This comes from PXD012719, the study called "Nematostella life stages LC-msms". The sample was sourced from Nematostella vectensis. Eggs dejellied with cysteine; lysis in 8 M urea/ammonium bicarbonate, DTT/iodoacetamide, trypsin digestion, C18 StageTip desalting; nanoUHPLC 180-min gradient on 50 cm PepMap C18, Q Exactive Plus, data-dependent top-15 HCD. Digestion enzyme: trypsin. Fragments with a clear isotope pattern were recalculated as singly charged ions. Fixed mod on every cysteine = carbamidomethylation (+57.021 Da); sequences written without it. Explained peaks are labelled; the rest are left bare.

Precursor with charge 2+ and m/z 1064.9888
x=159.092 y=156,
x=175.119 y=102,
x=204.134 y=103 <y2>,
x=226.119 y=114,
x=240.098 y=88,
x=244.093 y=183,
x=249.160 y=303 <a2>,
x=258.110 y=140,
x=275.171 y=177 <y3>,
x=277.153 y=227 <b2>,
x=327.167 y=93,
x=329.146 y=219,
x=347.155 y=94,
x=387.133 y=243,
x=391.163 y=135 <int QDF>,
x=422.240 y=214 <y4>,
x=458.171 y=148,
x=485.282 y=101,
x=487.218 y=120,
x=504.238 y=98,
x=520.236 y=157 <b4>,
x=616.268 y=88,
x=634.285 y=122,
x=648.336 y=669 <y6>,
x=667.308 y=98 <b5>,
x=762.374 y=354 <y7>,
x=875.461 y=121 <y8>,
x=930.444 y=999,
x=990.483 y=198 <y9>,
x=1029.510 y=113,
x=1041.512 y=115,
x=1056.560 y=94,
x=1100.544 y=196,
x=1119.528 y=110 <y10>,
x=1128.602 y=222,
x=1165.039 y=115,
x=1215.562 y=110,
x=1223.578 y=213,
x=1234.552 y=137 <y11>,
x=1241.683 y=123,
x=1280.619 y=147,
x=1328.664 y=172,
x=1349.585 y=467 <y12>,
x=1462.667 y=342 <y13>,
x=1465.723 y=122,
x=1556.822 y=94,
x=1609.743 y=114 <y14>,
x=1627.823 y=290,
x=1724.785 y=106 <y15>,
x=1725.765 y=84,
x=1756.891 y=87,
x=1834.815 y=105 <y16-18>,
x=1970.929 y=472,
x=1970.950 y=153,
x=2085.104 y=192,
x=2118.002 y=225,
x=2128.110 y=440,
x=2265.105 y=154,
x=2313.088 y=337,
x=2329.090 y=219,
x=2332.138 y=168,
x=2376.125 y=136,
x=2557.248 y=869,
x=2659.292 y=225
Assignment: YIQDFLDDEDINPEFAGK 99%
Precursor error: -0.3 ppm; Backbone bonds with an ion: 14 of 17; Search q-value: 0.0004; Measured neutral mass: 2127.963 Da; Order taken from the database: Y1-I2, P13-E14, G17-K18